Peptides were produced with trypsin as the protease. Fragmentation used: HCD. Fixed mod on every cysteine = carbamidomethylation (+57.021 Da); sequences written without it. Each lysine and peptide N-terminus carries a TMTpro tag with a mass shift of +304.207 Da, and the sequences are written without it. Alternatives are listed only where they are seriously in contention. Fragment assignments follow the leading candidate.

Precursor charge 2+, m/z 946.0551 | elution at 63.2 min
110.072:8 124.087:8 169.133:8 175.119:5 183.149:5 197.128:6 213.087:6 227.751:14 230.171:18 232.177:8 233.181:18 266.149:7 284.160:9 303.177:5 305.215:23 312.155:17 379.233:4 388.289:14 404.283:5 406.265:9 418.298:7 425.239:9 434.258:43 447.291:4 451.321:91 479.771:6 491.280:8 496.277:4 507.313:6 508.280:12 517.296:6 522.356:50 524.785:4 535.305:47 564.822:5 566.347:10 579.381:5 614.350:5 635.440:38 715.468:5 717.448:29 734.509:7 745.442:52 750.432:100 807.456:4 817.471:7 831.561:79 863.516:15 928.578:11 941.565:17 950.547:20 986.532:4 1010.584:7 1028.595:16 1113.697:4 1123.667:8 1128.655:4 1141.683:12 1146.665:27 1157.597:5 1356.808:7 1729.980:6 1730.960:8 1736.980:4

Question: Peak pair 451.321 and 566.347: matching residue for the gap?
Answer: Gap: 115.026 | Match: aspartate (D) | Residue mass: 115.027

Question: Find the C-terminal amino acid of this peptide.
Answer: It is lysine (K).

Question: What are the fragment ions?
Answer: {"451.321": "y1 +K", "566.347": "y2 +D", "750.432": "y4 +PS", "863.516": "y5 +L", "950.547": "y6 +S", "1146.665": "y8 +PV", "1356.808": "y10 +PL", "434.258": "b1 +E", "535.305": "b2 +T", "745.442": "b4 +PL", "941.565": "b6 +PV", "1028.595": "b7 +S", "1141.683": "b8 +L", "1128.655": "y8-H2O", "517.296": "b2-H2O", "614.350": "b3-H2O", "1010.584": "b7-H2O", "1123.667": "b8-H2O", "406.265": "a1", "507.313": "a2", "717.448": "a4", "169.133": "internal PV-CO", "197.128": "internal PV", "266.149": "internal PVS-H2O", "284.160": "internal PVS", "305.215": "intact tag"}

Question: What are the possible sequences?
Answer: ETPLPVSLPSDK (prob. 0.99)